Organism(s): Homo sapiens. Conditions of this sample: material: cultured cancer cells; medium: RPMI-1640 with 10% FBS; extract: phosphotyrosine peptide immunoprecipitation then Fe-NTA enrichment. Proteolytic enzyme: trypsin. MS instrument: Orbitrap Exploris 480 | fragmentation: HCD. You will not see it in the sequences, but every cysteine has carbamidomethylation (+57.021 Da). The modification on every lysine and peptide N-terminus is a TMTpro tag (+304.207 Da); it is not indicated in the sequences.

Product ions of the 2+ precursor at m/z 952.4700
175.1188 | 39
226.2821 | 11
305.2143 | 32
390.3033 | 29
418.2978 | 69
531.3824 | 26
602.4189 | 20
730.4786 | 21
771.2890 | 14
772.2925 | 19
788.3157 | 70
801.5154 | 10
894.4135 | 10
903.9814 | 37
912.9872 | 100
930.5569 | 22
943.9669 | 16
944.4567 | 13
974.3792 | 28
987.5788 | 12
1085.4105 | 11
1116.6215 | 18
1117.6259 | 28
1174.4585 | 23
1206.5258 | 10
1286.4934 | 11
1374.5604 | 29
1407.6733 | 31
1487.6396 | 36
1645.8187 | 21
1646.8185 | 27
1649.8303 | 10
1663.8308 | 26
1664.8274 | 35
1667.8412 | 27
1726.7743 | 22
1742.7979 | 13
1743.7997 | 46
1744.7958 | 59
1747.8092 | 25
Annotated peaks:
y1: 175.1188
tag ion: 305.2143
a1: 390.3033
b1: 418.2978
b2: 531.3824
b3: 602.4189
b4: 730.4786
y5-NH3: 771.2890
y5: 788.3157
b5: 801.5154
b6: 930.5569
y7: 974.3792
b7: 987.5788
y8-H2O: 1085.4105
b8: 1116.6215
y9: 1174.4585
Rank 1: LLAQAEGEPCY[Phospho]IR - confident
Mods: phosphorylation on Y11; Elemental formula: C74[13C]7H132N19[15N]2O27PS; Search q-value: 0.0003; Protein match: Non-receptor tyrosine-protein kinase TYK2 (TYK2, P29597); Position in protein: 282-294; Protein's organism: Homo sapiens; Residues the ladder does not order: P9-I12